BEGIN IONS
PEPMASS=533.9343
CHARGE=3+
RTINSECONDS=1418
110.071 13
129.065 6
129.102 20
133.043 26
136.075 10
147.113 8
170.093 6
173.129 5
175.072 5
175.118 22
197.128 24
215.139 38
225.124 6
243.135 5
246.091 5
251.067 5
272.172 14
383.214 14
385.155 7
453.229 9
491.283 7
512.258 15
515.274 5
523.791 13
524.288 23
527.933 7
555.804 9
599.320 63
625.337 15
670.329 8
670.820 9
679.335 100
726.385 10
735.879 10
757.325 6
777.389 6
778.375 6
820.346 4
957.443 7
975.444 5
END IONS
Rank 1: ELC[+57.0215]SERVTIEHAR
Posterior probability: 0.99
Runners-up: none
Modified residues: carbamidomethylation on C3; Molecular formula: C65H110N22O23S; Calculated mass: 1598.7835 Da; Error: -1.5 ppm; Share of listed intensity explained: 72%; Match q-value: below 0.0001; Precursor neutral mass: 1598.781 Da; Order taken from the database: R6-V7, H11-A12
Peak identities:
m/z 110.071: imm(H)
m/z 133.043: imm(C(cam))
m/z 175.118: y1
m/z 215.139: a2
m/z 225.124: b2-18
m/z 243.135: b2
m/z 383.214: y3
m/z 385.155: b3-18
m/z 453.229: y11^3
m/z 491.283: y8^2
m/z 512.258: y4
m/z 527.933: parent-18^3
m/z 555.804: y9^2
m/z 599.320: y10^2
m/z 625.337: y5
m/z 670.329: y11-18^2
m/z 670.820: y11-17^2
m/z 679.335: y11^2
m/z 726.385: y6
m/z 735.879: y12^2
m/z 757.325: b6-18
m/z 957.443: b8-18
m/z 975.444: b8

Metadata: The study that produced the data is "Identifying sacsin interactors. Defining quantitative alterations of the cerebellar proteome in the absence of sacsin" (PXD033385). The study covers Homo sapiens and Mus musculus. The sample: strain: C57BL/6; material: cerebellum; genotype: Sacs knockout; extract: whole tissue lysate (8 M urea); method: Orbitrap Exploris 480. Proteins were subjected to digestion with trypsin. Fragmentation was done with HCD.